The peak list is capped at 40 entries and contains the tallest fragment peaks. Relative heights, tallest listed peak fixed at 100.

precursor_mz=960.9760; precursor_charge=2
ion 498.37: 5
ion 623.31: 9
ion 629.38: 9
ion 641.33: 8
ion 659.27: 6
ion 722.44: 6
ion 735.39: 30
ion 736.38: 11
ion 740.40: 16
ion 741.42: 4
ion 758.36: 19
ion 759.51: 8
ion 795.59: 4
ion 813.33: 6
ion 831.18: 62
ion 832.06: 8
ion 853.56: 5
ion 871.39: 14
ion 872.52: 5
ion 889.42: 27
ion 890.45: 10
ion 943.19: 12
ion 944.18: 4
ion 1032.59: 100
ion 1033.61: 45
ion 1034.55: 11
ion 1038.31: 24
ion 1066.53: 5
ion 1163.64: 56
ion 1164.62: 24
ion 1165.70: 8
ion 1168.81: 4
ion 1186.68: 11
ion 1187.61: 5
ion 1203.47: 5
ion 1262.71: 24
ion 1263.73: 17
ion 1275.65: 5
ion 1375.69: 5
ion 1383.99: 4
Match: EMPSTLVMPSIPEGSFAK
Probability: 0.90
Formula: C85H137N19O27S2; Calculated monoisotopic mass: 1919.9373 Da; Precursor mass error: +0.1 ppm; Explained intensity: 78%; Bond coverage: 6 of 17; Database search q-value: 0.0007; Organism: Butyrivibrio fibrisolvens; Order taken from the database: E1-M2, P3-T5, P9-I11, P12-K18
Interpreted peaks:
y7: 735.39
y10: 1032.59
y11: 1163.64
y12: 1262.71
y13: 1375.69
y16++: 831.18
b6: 659.27
b7: 758.36
b8: 889.42
b11: 1186.68
b6-H2O: 641.33
b7-H2O: 740.40
b8-H2O: 871.39
y7 13C: 736.38
b7 13C: 759.51
b8-H2O 13C: 872.52
b8 13C: 890.45
y10 13C: 1033.61
y11 13C: 1164.62
b11 13C: 1187.61
y12 13C: 1263.73

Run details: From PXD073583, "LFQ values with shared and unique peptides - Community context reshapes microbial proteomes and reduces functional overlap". The sample: medium: YCFA medium. Digested with trypsin. Precursor fragmentation: CID. Fragment masses are of low resolution, good to about 0.5 m/z.